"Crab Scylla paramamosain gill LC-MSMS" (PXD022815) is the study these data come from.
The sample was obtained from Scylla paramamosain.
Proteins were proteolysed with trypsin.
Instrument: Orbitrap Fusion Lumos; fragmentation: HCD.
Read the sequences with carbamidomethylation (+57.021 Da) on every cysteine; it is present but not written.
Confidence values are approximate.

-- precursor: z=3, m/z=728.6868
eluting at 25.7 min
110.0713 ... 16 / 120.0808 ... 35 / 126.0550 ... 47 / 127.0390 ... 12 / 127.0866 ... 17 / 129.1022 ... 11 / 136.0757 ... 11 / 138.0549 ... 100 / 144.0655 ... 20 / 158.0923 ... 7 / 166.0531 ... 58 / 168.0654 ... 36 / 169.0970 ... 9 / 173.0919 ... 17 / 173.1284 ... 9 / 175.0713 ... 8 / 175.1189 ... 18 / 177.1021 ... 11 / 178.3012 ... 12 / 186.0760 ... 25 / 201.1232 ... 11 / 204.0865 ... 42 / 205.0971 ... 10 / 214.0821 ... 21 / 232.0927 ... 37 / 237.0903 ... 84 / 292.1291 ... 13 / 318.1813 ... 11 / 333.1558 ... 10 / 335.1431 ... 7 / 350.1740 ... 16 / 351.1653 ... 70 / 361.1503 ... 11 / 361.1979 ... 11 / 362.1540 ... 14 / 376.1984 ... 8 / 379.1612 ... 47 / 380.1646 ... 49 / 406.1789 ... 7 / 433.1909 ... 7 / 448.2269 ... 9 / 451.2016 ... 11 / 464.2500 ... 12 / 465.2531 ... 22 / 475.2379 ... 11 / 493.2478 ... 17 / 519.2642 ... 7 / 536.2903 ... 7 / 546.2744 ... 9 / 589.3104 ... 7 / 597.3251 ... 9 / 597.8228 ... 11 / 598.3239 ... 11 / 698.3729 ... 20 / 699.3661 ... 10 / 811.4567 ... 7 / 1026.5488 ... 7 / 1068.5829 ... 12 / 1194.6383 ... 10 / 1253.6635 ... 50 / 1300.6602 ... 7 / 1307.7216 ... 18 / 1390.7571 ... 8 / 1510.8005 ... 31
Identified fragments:
ion	m/z
immonium H	110.0713
HexNAc fragment oxonium	138.0549
HexNAc fragment oxonium	144.0655
y1-NH3	158.0923
HexNAc-2H2O oxonium	168.0654
y1	175.1189
HexNAc-H2O oxonium	186.0760
HexNAc oxonium	204.0865
y2	361.1979
y10-NH3++	589.3104
y4	597.3251
y10++	597.8228
y10++ iso1	598.3239
y5	698.3729
y6	811.4567
y8	1026.5488
y10	1194.6383
Y0	1307.7216
Y1	1510.8005
Match: IPATNITHVWR with an N-glycan of about 876 Da, composition not settled
Match probability: 0.90
Not ruled out: none found
Neutral mass: 2183.039 Da